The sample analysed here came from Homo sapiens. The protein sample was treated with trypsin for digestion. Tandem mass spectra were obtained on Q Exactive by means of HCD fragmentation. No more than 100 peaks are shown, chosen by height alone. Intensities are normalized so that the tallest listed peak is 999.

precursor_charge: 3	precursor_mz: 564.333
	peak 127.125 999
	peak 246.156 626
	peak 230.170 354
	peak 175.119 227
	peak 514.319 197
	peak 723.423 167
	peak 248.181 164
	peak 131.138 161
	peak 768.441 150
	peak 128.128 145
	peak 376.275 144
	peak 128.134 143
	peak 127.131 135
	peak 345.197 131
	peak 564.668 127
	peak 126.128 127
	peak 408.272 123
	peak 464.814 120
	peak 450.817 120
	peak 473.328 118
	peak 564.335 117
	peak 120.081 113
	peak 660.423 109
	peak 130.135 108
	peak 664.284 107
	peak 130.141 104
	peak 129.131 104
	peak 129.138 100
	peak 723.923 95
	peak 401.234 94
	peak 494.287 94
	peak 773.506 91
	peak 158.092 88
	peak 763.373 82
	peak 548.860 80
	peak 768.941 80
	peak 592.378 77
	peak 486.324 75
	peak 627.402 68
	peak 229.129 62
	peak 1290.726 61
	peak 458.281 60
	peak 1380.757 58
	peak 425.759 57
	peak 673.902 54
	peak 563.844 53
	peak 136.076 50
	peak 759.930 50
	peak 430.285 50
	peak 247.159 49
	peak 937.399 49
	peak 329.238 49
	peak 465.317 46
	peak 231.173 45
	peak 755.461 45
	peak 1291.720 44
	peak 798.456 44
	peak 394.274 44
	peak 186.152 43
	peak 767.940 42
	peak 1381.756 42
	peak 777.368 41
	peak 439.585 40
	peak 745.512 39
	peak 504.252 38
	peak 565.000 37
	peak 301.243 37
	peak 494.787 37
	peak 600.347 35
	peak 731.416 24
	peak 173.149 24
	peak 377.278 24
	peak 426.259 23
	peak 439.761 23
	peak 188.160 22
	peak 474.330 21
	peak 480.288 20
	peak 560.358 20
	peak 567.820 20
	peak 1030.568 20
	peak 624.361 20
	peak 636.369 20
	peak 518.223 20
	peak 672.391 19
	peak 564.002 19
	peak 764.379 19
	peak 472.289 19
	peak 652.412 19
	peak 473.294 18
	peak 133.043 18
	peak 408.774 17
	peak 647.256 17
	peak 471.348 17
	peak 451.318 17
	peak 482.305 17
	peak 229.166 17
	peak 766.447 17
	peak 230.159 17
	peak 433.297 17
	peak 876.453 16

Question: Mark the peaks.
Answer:
mz,ion
175.119,y1+ +R
246.156,y2+ +A
763.373,y7+
876.453,y8+ +L
673.902,y10++ +LK[TMT6plex]
345.197,b1+ +[TMT6plex]-D
458.281,b2+ +L
408.272,b3++ +K[TMT6plex]
464.814,b4++ +L
548.860,b6++ +PA
592.378,b7++ +S
723.423,b9++ +FD
158.092,y1-NH3+
229.129,y2-NH3+
430.285,a2+
564.335,precursor+++
518.223,internal-PASFD
120.081,immonium F
230.170,cleaved tag
126.128,tag reporter
127.125,tag reporter
127.131,tag reporter
128.128,tag reporter
128.134,tag reporter
129.131,tag reporter
129.138,tag reporter
130.135,tag reporter
130.141,tag reporter
131.138,tag reporter
231.173,cleaved tag M+1
247.159,y2+ M+1
408.774,b3++ M+1
465.317,b4++ M+1
564.668,precursor+++ M+1
565.000,precursor+++ M+2
723.923,b9++ M+1
764.379,y7+ M+1

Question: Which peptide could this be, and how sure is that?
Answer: [TMT6plex]-DLK[TMT6plex]LPASFDAR (prob. 99%)

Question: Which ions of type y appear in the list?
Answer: y1, y2, y7, y8 and y10.

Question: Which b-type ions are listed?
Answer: b1, b2, b3, b4, b6, b7 and b9.